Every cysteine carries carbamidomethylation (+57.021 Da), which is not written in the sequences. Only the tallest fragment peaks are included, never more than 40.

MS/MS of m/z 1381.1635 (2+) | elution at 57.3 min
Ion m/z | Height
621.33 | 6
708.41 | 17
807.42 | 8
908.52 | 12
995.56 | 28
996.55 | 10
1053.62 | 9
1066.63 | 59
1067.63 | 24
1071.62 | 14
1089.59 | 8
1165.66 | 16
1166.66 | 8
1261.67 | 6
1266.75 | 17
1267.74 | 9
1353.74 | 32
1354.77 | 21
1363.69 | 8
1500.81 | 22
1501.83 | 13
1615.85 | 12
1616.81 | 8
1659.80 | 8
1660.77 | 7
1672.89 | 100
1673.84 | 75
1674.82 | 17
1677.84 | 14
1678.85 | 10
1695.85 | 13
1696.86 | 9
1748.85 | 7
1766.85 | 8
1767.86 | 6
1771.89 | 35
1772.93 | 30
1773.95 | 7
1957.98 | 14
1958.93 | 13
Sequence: GAASTLSESWVGDFSTVASTVSGSTTAGK - 99%
Bond coverage: 14 of 28
From protein: Maintenance of Photosystem II under High light 2 C-terminal domain-containing protein (CHLRE_06g256250v5, A8HY43)
Organism: Chlamydomonas reinhardtii
Precursor neutral mass: 2760.312 Da
Labelled peaks:
m/z 621.33: y7
m/z 708.41: y8
m/z 807.42: y9
m/z 908.52: y10
m/z 995.56: y11
m/z 996.55: y11 13C
m/z 1066.63: y12
m/z 1067.63: y12 13C
m/z 1071.62: b11-H2O
m/z 1089.59: b11
m/z 1165.66: y13
m/z 1166.66: y13 13C
m/z 1261.67: b13
m/z 1266.75: y14
m/z 1267.74: y14 13C
m/z 1353.74: y15
m/z 1354.77: y15 13C
m/z 1500.81: y16
m/z 1501.83: y16 13C
m/z 1615.85: y17
m/z 1616.81: y17 13C
m/z 1672.89: y18
m/z 1673.84: y18 13C
m/z 1677.84: b17-H2O
m/z 1678.85: b17-H2O 13C
m/z 1695.85: b17
m/z 1696.86: b17 13C
m/z 1748.85: b18-H2O
m/z 1766.85: b18
m/z 1767.86: b18 13C
m/z 1771.89: y19
m/z 1772.93: y19 13C
m/z 1957.98: y20
m/z 1958.93: y20 13C

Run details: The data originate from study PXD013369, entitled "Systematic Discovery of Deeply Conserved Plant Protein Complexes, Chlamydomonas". Organism of origin: Chlamydomonas reinhardtii. Experimental condition: run type: fraction series; material: whole cells; fraction: 50. Proteolytic enzyme: trypsin. Precursor fragmentation: CID. Expect fragment mass errors of up to 0.5 m/z.